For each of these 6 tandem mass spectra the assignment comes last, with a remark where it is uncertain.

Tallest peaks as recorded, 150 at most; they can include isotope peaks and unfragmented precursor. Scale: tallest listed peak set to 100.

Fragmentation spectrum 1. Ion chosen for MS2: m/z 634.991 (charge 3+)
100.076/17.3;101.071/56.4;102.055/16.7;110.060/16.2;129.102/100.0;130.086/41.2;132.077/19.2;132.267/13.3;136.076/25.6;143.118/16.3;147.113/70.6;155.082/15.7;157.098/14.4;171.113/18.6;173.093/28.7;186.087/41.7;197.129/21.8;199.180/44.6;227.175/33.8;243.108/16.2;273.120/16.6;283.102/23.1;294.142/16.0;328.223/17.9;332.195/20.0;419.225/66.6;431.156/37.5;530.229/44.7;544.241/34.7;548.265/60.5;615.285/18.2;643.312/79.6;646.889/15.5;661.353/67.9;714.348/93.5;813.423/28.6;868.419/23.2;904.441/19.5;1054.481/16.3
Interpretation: VPDAM[+15.9949]IAVANNQLESGQK via the M+2 peak
Confidence in the match: very likely, 95%
Chemical formula: C79H133N23O29S
Calculated mass: 1899.9360 Da
Bond coverage: 10 of 17
Order not shown by the fragments: V1-P2, D3-M5, A9-Q12, G16-Q17
What each peak is:
  147.113 y1
  332.195 y3
  419.225 y4
  548.265 y5
  661.353 y6
  197.129 b2
  530.229 b5
  643.312 b6
  714.348 b7
  813.423 b8
  129.102 y1-H2O
  130.086 y1-NH3
  294.142 b3-H2O
  143.118 int(AV-CO)
  171.113 int(AV)
  186.087 int(AN)
  243.108 int(NQ)
  273.120 int(SGQ)
  431.156 int(PDAM[+15.9949])
  544.241 int(PDAM[+15.9949]I)
  615.285 int(PDAM[+15.9949]IA)
  101.071 Q immonium
  102.055 E immonium

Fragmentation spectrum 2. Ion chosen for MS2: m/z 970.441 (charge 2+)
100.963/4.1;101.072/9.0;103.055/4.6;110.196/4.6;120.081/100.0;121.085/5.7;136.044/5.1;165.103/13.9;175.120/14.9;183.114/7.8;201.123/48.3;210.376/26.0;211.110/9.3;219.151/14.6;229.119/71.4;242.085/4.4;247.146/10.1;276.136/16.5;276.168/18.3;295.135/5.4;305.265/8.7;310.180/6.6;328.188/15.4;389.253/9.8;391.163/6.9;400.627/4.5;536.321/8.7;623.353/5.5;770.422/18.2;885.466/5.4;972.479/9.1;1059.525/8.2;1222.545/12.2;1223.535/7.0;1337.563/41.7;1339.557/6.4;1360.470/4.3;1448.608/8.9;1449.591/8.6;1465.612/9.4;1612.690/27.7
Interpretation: EVVFQDM[+31.9898]SSDFSFITR
Confidence in the match: very likely, 90%
Chemical formula: C85H126N20O30S
Calculated mass: 1938.8669 Da
Bond coverage: 13 of 15
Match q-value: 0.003
Source protein: Large ribosomal subunit protein bL31B (rpmE2, Q0K929)
Species: Cupriavidus necator
Order not shown by the fragments: E1-V2, S9-D10
What each peak is:
  175.120 y1
  276.168 y2
  389.253 y3
  536.321 y4
  623.353 y5
  770.422 y6
  972.479 y8
  1059.525 y9
  1222.545 y10
  1337.563 y11
  1465.612 y12
  1612.690 y13
  229.119 b2
  328.188 b3
  1448.608 y12-NH3
  211.110 b2-H2O
  310.180 b3-H2O
  201.123 a2
  219.151 int(VF-CO)
  247.146 int(VF)
  276.136 int(FQ)
  391.163 int(FQD)
  101.072 Q immonium
  120.081 F immonium
  121.085 F immonium iso1

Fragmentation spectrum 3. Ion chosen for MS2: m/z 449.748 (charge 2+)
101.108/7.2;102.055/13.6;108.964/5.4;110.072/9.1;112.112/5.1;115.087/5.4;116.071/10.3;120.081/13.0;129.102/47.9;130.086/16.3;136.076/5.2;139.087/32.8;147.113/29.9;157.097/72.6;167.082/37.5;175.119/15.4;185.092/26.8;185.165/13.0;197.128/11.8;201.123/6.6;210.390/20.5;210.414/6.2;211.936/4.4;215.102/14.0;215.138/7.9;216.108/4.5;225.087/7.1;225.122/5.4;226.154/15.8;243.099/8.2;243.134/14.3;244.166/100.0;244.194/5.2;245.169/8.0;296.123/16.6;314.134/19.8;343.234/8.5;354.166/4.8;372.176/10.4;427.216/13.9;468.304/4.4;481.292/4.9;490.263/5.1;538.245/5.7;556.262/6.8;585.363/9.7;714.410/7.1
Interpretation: [+26.0157]-ASELEVPK
Confidence in the match: very likely, 90%
Calculated mass: 897.4807 Da
Bond coverage: 6 of 7
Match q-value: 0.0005
Source protein: Trigger factor (tig, Q0KBK5)
Species: Cupriavidus necator
Order not shown by the fragments: A1-S2
What each peak is:
  147.113 y1
  244.166 y2
  343.234 y3
  585.363 y5
  714.410 y6
  185.092 b2
  314.134 b3
  427.216 b4
  556.262 b5
  129.102 y1-H2O
  130.086 y1-NH3
  226.154 y2-H2O
  167.082 b2-H2O
  296.123 b3-H2O
  157.097 a2
  197.128 int(VP)
  215.138 int(EL-CO)
  225.122 int(EL-H2O)
  243.134 int(EL)
  354.166 int(ELE-H2O)
  372.176 int(ELE)
  101.108 K immonium
  102.055 E immonium
  245.169 y2 iso1

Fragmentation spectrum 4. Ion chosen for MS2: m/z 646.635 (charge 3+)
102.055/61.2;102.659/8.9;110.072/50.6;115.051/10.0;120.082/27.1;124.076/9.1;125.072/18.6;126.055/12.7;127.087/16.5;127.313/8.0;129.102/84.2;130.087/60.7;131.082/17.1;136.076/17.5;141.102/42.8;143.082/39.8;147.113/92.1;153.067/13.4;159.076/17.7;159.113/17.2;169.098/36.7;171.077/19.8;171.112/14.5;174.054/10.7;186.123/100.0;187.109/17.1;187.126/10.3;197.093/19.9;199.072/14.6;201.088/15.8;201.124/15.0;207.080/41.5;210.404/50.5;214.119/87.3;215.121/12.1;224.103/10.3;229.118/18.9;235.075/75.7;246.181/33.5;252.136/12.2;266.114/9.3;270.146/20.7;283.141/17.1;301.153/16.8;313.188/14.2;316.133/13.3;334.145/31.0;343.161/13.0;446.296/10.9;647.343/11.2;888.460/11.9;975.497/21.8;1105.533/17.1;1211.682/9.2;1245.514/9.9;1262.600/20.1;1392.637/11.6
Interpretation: M[+15.9949]SVNVESAESSW[+31.9898]HTVVK
Confidence in the match: very likely, 85%
Not ruled out: anything else [long shot, 15%]
Chemical formula: C81H128N22O31S
Calculated mass: 1936.8837 Da
Bond coverage: 8 of 16
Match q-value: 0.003
Source protein: Potassium binding protein Kbp (lysM, Q0KCT9)
Species: Cupriavidus necator
Order not shown by the fragments: M1-S2, N4-E6, S7-E9, S11-H13, T14-V15
What each peak is:
  147.113 y1
  246.181 y2
  446.296 y4
  888.460 y7
  975.497 y8
  1262.600 y11
  235.075 b2
  334.145 b3
  129.102 y1-H2O
  130.087 y1-NH3
  171.077 b2-CH4SO
  270.146 b3-CH4SO
  316.133 b3-H2O
  207.080 a2
  283.141 int(SVN-H2O)
  301.153 int(SVN)
  313.188 int(VNV)
  343.161 int(NVE)
  102.055 E immonium
  110.072 H immonium

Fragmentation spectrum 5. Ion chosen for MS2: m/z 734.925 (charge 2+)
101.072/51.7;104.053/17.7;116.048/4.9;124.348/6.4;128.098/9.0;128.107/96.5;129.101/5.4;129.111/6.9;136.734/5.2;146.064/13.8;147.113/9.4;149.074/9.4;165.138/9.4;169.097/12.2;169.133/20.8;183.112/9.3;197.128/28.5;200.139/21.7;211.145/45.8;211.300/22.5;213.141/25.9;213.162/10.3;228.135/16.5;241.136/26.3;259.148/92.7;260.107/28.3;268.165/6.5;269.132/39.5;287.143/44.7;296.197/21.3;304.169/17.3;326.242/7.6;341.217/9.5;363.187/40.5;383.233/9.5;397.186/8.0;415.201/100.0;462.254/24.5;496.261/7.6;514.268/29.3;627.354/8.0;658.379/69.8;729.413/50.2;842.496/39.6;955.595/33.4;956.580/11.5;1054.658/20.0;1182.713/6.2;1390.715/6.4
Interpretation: [+42.0106]-LMQVLLAPVVSEK
Confidence in the match: likely, 75%
Not ruled out: anything else [long shot, 25%]
What each peak is:
  147.113 y1
  363.187 y3
  462.254 y4
  658.379 y6
  729.413 y7
  842.496 y8
  955.595 y9
  1054.658 y10
  1182.713 y11
  287.143 b2
  415.201 b3
  514.268 b4
  627.354 b5
  129.101 y1-H2O
  269.132 b2-H2O
  397.186 b3-H2O
  496.261 b4-H2O
  128.107 a1
  259.148 a2
  169.097 int(AP)
  169.133 int(PV-CO)
  197.128 int(PV)
  200.139 int(QV-CO)
  213.162 int(VL)
  228.135 int(QV)
  260.107 int(MQ)
  268.165 int(APV)
  296.197 int(PVV)
  326.242 int(VLL)
  341.217 int(QVL)
  101.072 Q immonium
  104.053 M immonium
  129.111 a1 iso1

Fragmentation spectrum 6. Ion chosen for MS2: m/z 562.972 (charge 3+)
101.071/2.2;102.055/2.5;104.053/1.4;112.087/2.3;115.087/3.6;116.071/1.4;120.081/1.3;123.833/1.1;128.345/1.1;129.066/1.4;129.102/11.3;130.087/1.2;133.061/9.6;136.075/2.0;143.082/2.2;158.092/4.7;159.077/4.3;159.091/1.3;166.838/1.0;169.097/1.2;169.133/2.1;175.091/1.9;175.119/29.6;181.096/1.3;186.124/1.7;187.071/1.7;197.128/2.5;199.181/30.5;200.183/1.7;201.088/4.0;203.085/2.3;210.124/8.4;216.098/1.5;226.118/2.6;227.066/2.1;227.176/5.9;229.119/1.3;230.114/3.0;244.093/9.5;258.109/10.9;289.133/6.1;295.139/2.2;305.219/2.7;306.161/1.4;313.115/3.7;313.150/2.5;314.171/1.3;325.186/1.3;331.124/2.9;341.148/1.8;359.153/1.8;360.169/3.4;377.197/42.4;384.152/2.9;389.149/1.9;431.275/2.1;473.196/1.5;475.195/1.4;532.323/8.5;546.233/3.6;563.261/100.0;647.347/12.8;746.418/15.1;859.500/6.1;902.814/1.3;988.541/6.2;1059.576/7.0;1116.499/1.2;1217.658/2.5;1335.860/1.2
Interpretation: LIDQSAAEIVDTAK[+57.0215]R
Confidence in the match: likely, 75%
Not ruled out: anything else [long shot, 25%]
What each peak is:
  175.119 y1
  431.275 y3
  532.323 y4
  647.347 y5
  746.418 y6
  859.500 y7
  988.541 y8
  1059.576 y9
  1217.658 y11
  227.176 b2
  158.092 y1-NH3
  199.181 a2
  230.114 int(SAA)
  313.115 int(DQS-H2O)
  314.171 int(AEI)
  331.124 int(DQS)
  101.071 Q immonium
  102.055 E immonium
  112.087 R-NH3 immonium
  200.183 a2 iso1

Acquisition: This sample is of Cupriavidus necator H16 origin. Promoter pull-down assays with crude protein extracts of a Ralstonia eutropha (Cupriavidus necator) H16-derived PHA copolymer-producing strain were used to find putative transcriptional regulators of the phasin gene phaP1 and the depolymerase genes phaZ3 and phaZ5. Extracts came from the growth phase (24 h, basal PHA) and the PHA-accumulation phase (72 h) on canola oil. Biotinylated promoter DNA on streptavidin magnetic beads pulled down proteins from French-press lysates. Eluates were separated by SDS-PAGE, then in-gel reduced, alkylated and trypsin-digested, and desalted on C18 StageTips. Analysis used a 50 cm C18 nanoLC column on a Q Exactive HF, DDA top10 HCD. For digestion, trypsin was used. Analysis was carried out on Q Exactive HF. Processing: isotope clusters collapsed and converted to charge 1; other peaks left as measured.